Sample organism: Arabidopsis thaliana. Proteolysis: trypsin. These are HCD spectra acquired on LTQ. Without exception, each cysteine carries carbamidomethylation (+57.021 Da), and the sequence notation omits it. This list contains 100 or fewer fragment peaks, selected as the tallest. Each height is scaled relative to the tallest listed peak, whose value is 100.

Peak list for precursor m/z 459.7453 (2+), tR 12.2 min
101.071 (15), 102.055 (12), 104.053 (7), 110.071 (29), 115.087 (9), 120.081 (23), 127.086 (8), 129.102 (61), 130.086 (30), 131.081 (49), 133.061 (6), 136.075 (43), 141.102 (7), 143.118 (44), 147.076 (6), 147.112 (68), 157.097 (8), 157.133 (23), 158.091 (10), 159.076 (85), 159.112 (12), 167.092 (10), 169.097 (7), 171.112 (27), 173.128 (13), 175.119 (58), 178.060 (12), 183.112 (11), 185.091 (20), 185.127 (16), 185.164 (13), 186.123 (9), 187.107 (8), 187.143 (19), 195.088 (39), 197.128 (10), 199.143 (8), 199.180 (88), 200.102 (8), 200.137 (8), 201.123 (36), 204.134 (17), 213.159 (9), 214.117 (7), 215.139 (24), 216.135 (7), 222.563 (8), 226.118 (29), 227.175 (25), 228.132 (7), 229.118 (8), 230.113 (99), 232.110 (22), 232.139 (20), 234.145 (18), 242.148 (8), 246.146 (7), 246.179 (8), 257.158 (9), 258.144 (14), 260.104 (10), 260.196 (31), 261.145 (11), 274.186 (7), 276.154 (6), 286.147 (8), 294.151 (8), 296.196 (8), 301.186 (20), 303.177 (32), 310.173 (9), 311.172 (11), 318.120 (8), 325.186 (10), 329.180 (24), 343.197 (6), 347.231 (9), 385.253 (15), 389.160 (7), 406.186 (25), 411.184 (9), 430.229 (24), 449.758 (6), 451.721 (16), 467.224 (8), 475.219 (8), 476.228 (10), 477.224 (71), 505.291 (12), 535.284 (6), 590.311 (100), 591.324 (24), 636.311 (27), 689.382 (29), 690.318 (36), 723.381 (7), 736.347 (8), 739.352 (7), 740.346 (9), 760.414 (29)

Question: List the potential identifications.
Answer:
#1 SAAVLAACR: almost certain

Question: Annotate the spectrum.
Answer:
175.119	y1
406.186	y3
477.224	y4
590.311	y5
689.382	y6
760.414	y7
159.076	b2
230.113	b3
329.180	b4
158.091	y1-NH3
318.120	y2-NH3
389.160	y3-NH3
311.172	b4-H2O
131.081	a2
301.186	a4
242.148	int(AAV)

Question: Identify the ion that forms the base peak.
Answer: m/z: 590.311 | Ion: y5 | Description: the last 5 residues (LAACR), charge 1+

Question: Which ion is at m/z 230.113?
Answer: Identity of m/z 230.113: b3 - the first 3 residues (SAA), charge 1+.

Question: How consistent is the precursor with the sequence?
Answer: That is an error of +0.8 ppm, since the calculated m/z is 459.7449.

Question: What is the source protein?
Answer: Protein transport protein SEC23 A (SEC23A, Q84WV4), residues 783 to 791 (other genes whose proteins hold it: 3).